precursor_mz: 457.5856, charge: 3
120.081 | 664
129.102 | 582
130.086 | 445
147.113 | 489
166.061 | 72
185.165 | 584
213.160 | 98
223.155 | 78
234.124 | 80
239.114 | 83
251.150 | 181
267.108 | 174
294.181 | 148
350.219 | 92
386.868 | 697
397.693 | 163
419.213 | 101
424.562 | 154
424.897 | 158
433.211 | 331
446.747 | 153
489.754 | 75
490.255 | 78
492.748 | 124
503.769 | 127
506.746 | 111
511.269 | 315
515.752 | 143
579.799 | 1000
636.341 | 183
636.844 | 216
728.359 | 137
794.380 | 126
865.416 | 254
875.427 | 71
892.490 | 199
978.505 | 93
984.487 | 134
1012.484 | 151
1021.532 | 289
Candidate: VLHEIREEAFK
Conf.: firm
Formula: C62H99N17O18 | Cleavages seen: 7 of 10 | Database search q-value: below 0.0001 | Protein match: Conserved oligomeric Golgi complex subunit 1 (LOC113503349, A0A7E5WK17) | Protein positions: 370-380 | Species: Trichoplusia ni | Order taken from the database: I5-E8
Identified fragments: y1 = 147.113; y2 = 294.181; y7 = 892.490; y7 2+ = 446.747; y8 = 1021.532; y8 2+ = 511.269; y9 2+ = 579.799; y9 3+ = 386.868; y10 2+ = 636.341; y10 3+ = 424.562; b2 = 213.160; b3 = 350.219; b8 2+ = 503.769; y1-H2O = 129.102; y1-NH3 = 130.086; a2 = 185.165; LH-CO internal = 223.155; HE-CO internal = 239.114; LH internal = 251.150; HE internal = 267.108; immonium F = 120.081; y10 3+ isotope = 424.897; y10 2+ isotope = 636.844

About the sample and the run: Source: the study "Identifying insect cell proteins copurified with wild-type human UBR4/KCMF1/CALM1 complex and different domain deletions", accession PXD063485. This sample is of Trichoplusia ni origin. The sample: strain: High Five cells; material: purified recombinant human UBR4/KCMF1/CALM1 complex with copurified insect proteins; extract: HisTrap affinity and size-exclusion purification. The peptides result from digestion with trypsin. The mass spectrometer used was Orbitrap Exploris 480, with HCD as the fragmentation method.